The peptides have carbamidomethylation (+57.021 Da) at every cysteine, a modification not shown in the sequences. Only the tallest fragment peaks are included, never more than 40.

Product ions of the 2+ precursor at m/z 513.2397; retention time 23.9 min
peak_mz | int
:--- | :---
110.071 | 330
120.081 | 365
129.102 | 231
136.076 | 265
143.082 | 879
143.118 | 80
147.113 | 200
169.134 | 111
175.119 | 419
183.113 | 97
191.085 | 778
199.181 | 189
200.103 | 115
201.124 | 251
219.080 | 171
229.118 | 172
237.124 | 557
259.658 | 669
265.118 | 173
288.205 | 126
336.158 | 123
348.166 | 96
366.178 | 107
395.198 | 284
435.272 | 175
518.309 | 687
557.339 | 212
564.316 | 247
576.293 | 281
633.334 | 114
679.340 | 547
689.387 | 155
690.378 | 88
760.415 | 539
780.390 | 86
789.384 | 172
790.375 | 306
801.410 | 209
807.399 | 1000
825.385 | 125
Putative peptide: SMQDEFIR
How sure: 99%
Runners-up: n/a
Molecular formula: C43H68N12O15S; Calculated mass: 1024.4648 Da; Precursor error: +0.1 ppm; Bond coverage: 6 of 7; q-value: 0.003; Observed mass: 1024.465 Da; Order not fixed by the main ion series: S1-M2
Peaks accounted for: 807.399 y6+, 191.085 a2+, 679.340 y5+, 175.119 y1+, 120.081 immonium F, 790.375 y6-NH3+, 395.198 y6-H2O++, 564.316 y4+, 435.272 y3+, 789.384 y6-H2O+, 219.080 b2+, 288.205 y2+

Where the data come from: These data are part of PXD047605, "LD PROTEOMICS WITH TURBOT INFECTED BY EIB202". Source organism: Scophthalmus maximus. Conditions of this sample: material: liver lipid droplets; time: 48 hours post-injection; treatment: PBS injection (control). Proteins were subjected to digestion with trypsin. Fragmentation was carried out by HCD, with Q Exactive HF as the instrument.